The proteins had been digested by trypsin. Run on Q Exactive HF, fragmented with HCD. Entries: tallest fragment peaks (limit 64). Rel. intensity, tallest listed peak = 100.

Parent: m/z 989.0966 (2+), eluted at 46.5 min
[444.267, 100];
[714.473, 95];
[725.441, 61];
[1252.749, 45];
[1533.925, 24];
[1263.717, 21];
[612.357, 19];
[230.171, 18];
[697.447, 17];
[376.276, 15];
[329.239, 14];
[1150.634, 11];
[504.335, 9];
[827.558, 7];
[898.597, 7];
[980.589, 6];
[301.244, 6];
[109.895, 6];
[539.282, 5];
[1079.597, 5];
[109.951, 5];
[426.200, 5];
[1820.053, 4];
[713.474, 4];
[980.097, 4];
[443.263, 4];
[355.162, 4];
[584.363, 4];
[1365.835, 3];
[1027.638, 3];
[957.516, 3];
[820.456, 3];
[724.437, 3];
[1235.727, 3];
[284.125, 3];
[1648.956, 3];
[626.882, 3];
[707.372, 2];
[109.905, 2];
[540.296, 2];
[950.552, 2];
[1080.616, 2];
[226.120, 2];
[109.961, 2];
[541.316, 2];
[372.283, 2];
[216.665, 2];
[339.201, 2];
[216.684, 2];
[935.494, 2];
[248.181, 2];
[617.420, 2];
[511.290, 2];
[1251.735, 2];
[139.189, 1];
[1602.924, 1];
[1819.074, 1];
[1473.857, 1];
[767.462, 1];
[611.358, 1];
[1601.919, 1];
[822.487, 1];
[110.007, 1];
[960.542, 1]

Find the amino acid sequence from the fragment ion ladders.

Precursor record: m/z 989.0966 | charge 2+ | neutral mass 1976.179 Da.

For the y series, read from the C-terminus and start from water plus a proton (19.018):
y1 376.276: +357.258 = K(+229.16)
y2 504.335: +128.059 = Q
y3 617.420: +113.085 = L/I
y4 714.473: +97.053 = P
y5 827.558: +113.085 = L/I
y6 898.597: +71.039 = A
y7 1027.638: +129.041 = E
y9 1252.749: +225.111 = a mass that would fit P + Q
y10 1365.835: +113.086 = L/I
y12 1533.925: +168.090 = a mass that would fit A + P
y13 1648.956: +115.031 = D
MH+ - last y ion: 328.23 = V with the terminal +229.16

Stepping through the b ions from the N-terminus, beginning from a proton (1.007):
b1 329.239: +328.232 = V with the terminal +229.16
b2 444.267: +115.028 = D
b3 541.316: +97.049 = P
b4 612.357: +71.041 = A
b5 725.441: +113.084 = L/I
b6 822.487: +97.046 = P
b7 950.552: +128.065 = Q
b8 1079.597: +129.045 = E
b9 1150.634: +71.037 = A
b10 1263.717: +113.083 = L/I
b12 1473.857: +210.140 = a mass that would fit L/I + P
b13 1601.919: +128.062 = Q
End of the b ladder to MH+ - H2O: 357.26 = K(+229.16)

Assigned peptide [TMT6plex]-VDPALPQEAIPLQK[TMT6plex], theoretical mass 1976.171 Da. The mass differences alone cannot distinguish L from I.

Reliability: 99%
Interpreted peaks: [(444.267, "b2"), (714.473, "y4"), (725.441, "b5"), (1252.749, "y9"), (1533.925, "y12"), (1263.717, "b10"), (612.357, "b4"), (230.171, "tag ion"), (697.447, "y4-NH3"), (376.276, "y1"), (329.239, "b1"), (1150.634, "b9"), (504.335, "y2"), (827.558, "y5"), (898.597, "y6"), (980.589, "p-NH3++"), (301.244, "a1"), (539.282, "int(PQEAI)"), (1079.597, "b8"), (426.200, "int(PQEA)"), (980.097, "p-H2O++"), (355.162, "int(PQE)"), (584.363, "a4"), (1365.835, "y10"), (1027.638, "y7"), (1235.727, "y9-NH3"), (284.125, "int(DPA)"), (1648.956, "y13"), (626.882, "y9++"), (950.552, "b7"), (226.120, "int(PQ)"), (541.316, "b3"), (339.201, "int(LPQ)"), (617.420, "y3"), (1602.924, "b13 isotope"), (1473.857, "b12"), (767.462, "y12++"), (1601.919, "b13"), (822.487, "b6")]